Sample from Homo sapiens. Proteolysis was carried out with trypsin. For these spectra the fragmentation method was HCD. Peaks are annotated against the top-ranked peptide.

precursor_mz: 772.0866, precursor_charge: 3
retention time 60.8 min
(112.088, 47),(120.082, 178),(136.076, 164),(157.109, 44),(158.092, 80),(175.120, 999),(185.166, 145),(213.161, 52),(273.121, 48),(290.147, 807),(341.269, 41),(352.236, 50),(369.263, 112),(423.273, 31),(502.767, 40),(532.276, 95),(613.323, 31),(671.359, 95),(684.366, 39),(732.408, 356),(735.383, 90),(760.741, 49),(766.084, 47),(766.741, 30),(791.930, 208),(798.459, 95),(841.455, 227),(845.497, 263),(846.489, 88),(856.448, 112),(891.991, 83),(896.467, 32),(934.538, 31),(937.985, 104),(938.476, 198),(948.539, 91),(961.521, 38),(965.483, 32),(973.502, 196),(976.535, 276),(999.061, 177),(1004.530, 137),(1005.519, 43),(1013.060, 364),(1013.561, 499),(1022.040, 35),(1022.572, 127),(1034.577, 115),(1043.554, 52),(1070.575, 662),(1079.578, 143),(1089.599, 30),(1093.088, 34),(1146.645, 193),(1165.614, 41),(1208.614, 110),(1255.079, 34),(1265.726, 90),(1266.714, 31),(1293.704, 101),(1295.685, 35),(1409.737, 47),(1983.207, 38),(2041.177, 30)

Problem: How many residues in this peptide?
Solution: 19 residues long.

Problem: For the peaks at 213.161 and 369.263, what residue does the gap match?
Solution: It works out to 156.102, which fits arginine (R) (residue mass 156.101).

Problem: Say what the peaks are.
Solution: {"175.120": "y1 +R", "290.147": "y2 +D", "532.276": "y4 +LE", "613.323": "y10(2+)", "735.383": "y12(2+) +ML", "791.930": "y13(2+) +L", "856.448": "y14(2+) +E", "937.985": "y15(2+) +Y", "973.502": "y16(2+) +A", "213.161": "b2 +LV", "369.263": "b3 +R", "732.408": "b6 +AYE", "845.497": "b7 +L", "976.535": "b8 +M", "1146.645": "b10 +LG", "1293.704": "b11 +F", "891.991": "b15(2+)", "948.539": "b16(2+) +L", "1013.060": "b17(2+) +E", "1070.575": "b18(2+) +D", "157.109": "y1-H2O", "158.092": "y1-NH3", "273.121": "y2-NH3", "671.359": "y5-NH3", "841.455": "y7-NH3", "1004.530": "y8-NH3", "502.767": "y8-NH3(2+)", "1208.614": "y10-NH3", "352.236": "b3-NH3", "423.273": "b4-NH3", "185.166": "a2", "341.269": "a3", "766.084": "p-H2O(3+)", "112.088": "immonium R-NH3", "120.082": "immonium F", "136.076": "immonium Y", "1013.561": "b17(2+) isotope"}

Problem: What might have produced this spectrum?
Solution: LVRAYELMLGFYGIRLEDR
Confidence in the match: almost certain
Close rivals: none in contention

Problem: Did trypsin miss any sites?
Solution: The sequence shows 2: after R3 and R15.